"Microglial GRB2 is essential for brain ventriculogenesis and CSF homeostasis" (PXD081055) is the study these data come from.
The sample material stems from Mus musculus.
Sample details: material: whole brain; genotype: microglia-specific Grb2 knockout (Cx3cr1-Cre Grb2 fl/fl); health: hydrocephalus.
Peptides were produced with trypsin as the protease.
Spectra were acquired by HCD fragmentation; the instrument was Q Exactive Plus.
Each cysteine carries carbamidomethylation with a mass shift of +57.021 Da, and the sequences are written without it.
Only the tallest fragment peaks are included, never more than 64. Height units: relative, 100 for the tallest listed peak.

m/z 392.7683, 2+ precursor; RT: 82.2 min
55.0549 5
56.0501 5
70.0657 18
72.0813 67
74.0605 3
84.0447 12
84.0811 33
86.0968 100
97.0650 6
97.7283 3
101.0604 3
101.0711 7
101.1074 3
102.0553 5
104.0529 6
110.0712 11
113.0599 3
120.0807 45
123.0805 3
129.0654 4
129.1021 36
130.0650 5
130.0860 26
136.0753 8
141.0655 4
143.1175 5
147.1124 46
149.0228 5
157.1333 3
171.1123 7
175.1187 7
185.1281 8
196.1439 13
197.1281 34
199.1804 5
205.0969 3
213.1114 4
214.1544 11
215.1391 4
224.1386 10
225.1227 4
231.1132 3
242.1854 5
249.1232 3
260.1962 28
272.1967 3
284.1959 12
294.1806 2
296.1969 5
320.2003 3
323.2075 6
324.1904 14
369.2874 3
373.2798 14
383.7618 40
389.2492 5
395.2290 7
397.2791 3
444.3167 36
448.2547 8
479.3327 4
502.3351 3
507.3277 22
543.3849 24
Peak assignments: 147.1124 = y1 +K | 260.1962 = y2 +L | 373.2798 = y3 +L | 444.3167 = y4 +A | 543.3849 = y5 +V | 272.1967 = y5²⁺ | 129.1021 = y1-H2O | 130.0860 = y1-NH3 | 242.1854 = y2-H2O | 224.1386 = b2-H2O | 225.1227 = b2-NH3 | 323.2075 = b3-H2O | 324.1904 = b3-NH3 | 395.2290 = b4-NH3 | 507.3277 = b5-H2O | 101.0711 = a1 | 214.1544 = a2 | 383.7618 = precursor-H2O²⁺ | 143.1175 = int. VA-CO | 157.1333 = int. AL-CO | 171.1123 = int. VA | 185.1281 = int. AL | 284.1959 = int. LVA | 397.2791 = int. LVAL | 72.0813 = imm. V | 84.0447 = imm. Q-NH3 | 84.0811 = imm. K-NH3 | 86.0968 = imm. L/I | 101.1074 = imm. K
Hits:
* QLVALLK	near certain
Mass error: +0.3 ppm
Cleavages seen: 5 of 6
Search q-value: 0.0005
From protein: Epsin-2 (Epn2, Q8CHU3)
Protein positions: 129-135
Observed mass: 783.522 Da
Residues whose order the peaks leave open: Q1-L2